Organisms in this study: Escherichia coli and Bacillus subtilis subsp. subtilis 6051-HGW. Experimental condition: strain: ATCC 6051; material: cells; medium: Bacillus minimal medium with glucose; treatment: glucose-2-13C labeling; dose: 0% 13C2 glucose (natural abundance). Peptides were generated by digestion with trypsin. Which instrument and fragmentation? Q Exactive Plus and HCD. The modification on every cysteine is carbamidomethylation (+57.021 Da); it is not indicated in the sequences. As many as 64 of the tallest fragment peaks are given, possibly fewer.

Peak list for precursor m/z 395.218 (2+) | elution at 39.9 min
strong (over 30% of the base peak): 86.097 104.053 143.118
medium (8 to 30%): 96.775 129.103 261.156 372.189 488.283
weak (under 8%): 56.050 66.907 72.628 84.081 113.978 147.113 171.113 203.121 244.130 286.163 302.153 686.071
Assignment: GLMVQNK - 95%
Modifications: none
Elemental formula: C33H60N10O10S
Calculated monoisotopic mass: 788.4215 Da
Explained intensity: 86%
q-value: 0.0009
Protein match: Major biofilm matrix component (tasA, P54507)
Measured neutral mass: 788.421 Da
Order not shown by the fragments: G1-L2, V4-Q5
Fragment matches: y1 at 147.113, y2 at 261.156, y4 at 488.283, b2 at 171.113, b3 at 302.153, y1-H2O at 129.103, y2-NH3 at 244.130, y3-NH3 at 372.189, a2 at 143.118, immonium K-NH3 at 84.081, immonium L/I at 86.097, immonium M at 104.053